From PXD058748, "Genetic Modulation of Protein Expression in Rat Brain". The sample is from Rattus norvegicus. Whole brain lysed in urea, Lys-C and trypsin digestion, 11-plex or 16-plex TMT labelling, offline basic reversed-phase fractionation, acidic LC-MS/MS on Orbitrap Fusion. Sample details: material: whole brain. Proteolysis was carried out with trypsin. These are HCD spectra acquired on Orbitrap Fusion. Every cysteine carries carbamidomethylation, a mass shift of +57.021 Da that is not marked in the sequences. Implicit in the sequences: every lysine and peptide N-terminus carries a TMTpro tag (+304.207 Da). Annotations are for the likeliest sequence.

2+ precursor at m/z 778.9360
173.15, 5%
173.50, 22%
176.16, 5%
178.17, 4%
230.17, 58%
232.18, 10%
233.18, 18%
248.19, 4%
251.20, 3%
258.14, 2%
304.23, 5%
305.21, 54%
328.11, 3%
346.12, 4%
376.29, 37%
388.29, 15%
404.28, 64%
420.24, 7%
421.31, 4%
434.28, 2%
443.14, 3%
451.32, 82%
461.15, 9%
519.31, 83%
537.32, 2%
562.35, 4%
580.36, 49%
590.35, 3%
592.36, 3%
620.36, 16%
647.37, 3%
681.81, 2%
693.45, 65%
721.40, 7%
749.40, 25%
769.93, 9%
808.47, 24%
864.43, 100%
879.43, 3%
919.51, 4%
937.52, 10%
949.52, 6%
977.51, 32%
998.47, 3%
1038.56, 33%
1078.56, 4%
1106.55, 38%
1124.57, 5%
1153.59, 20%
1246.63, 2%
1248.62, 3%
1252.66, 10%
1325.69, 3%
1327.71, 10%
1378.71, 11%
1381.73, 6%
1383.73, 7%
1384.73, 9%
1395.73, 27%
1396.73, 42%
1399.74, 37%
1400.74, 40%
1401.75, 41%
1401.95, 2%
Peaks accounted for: 451.32 y1 +K; 580.36 y2 +E; 693.45 y3 +I; 808.47 y4 +D; 937.52 y5 +E; 1038.56 y6 +T; 1153.59 y7 +D; 404.28 b1 +V; 519.31 b2 +D; 620.36 b3 +T; 749.40 b4 +E; 864.43 b5 +D; 977.51 b6 +I; 1106.55 b7 +E; 562.35 y2-H2O; 919.51 y5-H2O; 376.29 a1; 592.36 a3; 721.40 a4; 949.52 a6; 1078.56 a7; 769.93 precursor-H2O^2; 328.11 int. DTE-H2O; 346.12 int. DTE; 461.15 int. DTED; 305.21 tag ion
Suggested sequence: VDTEDIEK
Match probability: 0.99
Lower-ranked matches: n/a
Mods: only the fixed ones; Chemical formula: C55[13C]14H115N11[15N]4O24; Precursor mass error: -1.0 ppm; Matched intensity: 64%; Bonds covered: 7 of 7; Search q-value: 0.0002; Measured neutral mass: 1555.857 Da